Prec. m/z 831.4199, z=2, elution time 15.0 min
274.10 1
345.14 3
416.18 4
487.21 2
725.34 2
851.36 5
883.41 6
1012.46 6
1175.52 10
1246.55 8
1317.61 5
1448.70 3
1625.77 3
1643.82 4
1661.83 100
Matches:
- GRGGSTGYDNAVALPAR [uncertain]
Neutral mass: 1660.825 Da
Peak assignments:
851.36 → b9
1448.70 → y15
1661.83 → prec

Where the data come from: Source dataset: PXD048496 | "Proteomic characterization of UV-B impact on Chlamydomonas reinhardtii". The origin of the sample is Chlamydomonas reinhardtii. Sample details: material: cells, membrane-enriched pellet; treatment: UV-B; time: 16 h; medium: High Salt Medium. Proteins were proteolysed with trypsin. The spectra were recorded on Q Exactive HF.